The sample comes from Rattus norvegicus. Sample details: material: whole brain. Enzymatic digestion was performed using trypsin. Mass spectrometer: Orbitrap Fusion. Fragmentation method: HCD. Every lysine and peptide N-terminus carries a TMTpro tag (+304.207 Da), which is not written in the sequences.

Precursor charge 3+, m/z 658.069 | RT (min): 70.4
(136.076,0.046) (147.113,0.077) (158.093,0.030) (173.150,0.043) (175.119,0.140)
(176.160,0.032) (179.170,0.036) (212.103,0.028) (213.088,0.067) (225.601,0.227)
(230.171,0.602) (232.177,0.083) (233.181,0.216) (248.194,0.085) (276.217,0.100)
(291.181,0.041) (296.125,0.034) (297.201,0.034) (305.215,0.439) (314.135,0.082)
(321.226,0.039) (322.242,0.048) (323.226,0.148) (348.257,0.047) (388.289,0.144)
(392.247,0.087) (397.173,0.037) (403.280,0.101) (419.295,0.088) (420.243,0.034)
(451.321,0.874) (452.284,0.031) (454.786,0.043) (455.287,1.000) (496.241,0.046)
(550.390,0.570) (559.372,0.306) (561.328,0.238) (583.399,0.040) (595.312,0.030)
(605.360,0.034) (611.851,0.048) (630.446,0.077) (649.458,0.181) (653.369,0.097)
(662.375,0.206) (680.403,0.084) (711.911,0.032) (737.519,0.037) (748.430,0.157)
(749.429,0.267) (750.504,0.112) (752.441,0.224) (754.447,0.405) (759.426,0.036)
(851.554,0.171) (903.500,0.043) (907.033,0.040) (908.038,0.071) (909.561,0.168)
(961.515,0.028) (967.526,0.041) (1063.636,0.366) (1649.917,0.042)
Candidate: KGDPDTTVVK
Certainty: high
Not ruled out: nothing close
Calculated mass: 1971.1822 Da
Backbone bonds with an ion: 7 of 9
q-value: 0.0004
From protein: DNA topoisomerase 2 (Top2b, A0A8I5Y7L4)
Residues: 1250-1259
Protein's organism: Rattus norvegicus
Precursor neutral mass: 1971.185 Da
Order not shown by the fragments: G2-D3, P4-D5
Explained peaks:
(136.076,0.046)[none] (147.113,0.077)[none] (158.093,0.030)[none] (173.150,0.043)[none] (175.119,0.140)[none]
(176.160,0.032)[none] (179.170,0.036)[none] (212.103,0.028)[none] (213.088,0.067)[internal DP] (225.601,0.227)[none]
(230.171,0.602)[none] (232.177,0.083)[none] (233.181,0.216)[none] (248.194,0.085)[none] (276.217,0.100)[none]
(291.181,0.041)[none] (296.125,0.034)[internal PDT-18] (297.201,0.034)[none] (305.215,0.439)[cleaved tag] (314.135,0.082)[internal PDT]
(321.226,0.039)[none] (322.242,0.048)[none] (323.226,0.148)[none] (348.257,0.047)[none] (388.289,0.144)[none]
(392.247,0.087)[none] (397.173,0.037)[none] (403.280,0.101)[none] (419.295,0.088)[none] (420.243,0.034)[none]
(451.321,0.874)[y1] (452.284,0.031)[none] (454.786,0.043)[none] (455.287,1.000)[b3^2] (496.241,0.046)[none]
(550.390,0.570)[y2] (559.372,0.306)[none] (561.328,0.238)[b5^2] (583.399,0.040)[none] (595.312,0.030)[none]
(605.360,0.034)[none] (611.851,0.048)[b6^2] (630.446,0.077)[none] (649.458,0.181)[y3] (653.369,0.097)[b7-18^2]
(662.375,0.206)[b7^2] (680.403,0.084)[none] (711.911,0.032)[b8^2] (737.519,0.037)[b1] (748.430,0.157)[none]
(749.429,0.267)[none] (750.504,0.112)[y4] (752.441,0.224)[b9-18^2] (754.447,0.405)[none] (759.426,0.036)[none]
(851.554,0.171)[y5] (903.500,0.043)[none] (907.033,0.040)[none] (908.038,0.071)[none] (909.561,0.168)[b3]
(961.515,0.028)[none] (967.526,0.041)[none] (1063.636,0.366)[y7] (1649.917,0.042)[none]